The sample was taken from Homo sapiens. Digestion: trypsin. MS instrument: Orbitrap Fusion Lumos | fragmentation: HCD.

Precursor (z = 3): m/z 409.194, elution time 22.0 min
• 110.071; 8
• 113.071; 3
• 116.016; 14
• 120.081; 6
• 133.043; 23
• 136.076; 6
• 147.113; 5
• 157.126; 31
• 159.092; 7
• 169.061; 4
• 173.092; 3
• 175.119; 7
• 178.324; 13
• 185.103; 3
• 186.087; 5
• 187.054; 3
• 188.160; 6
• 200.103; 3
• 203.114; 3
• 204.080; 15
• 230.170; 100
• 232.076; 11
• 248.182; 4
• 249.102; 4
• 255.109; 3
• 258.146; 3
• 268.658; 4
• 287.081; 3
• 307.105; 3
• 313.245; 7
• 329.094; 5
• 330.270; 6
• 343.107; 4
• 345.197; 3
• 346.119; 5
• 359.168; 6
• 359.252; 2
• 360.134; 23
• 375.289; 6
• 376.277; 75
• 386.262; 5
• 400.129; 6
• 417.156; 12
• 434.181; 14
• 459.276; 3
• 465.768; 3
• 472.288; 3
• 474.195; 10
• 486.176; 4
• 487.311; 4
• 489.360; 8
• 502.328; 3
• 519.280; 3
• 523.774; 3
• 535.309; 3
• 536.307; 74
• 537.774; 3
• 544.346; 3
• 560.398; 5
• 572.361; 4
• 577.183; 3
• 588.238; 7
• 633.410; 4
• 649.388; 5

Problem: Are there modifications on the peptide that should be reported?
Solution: Yes, list carbamidomethylation on C1, carbamidomethylation on C5, carbamidomethylation on C7 and a TMT 6/10/11-plex tag on K8.

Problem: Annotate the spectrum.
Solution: 376.28 y1; 536.31 y2; 268.66 y2²⁺; 649.39 y3; 232.08 b2; 360.13 b3; 417.16 b4; 577.18 b5; 359.25 y1-NH3; 519.28 y2-NH3; 343.11 b3-NH3; 400.13 b4-NH3; 133.04 a1; 204.08 a2; 186.09 int(QG); 200.10 int(AQ); 346.12 int(QGC(cam)); 230.17 intact tag

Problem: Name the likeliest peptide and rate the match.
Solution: C(cam)AQGC(cam)IC(cam)K(tmt)
Estimated confidence: 99%
Runners-up: none in contention

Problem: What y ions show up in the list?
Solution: y1, y2 and y3.

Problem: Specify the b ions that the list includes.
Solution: b2, b3, b4 and b5.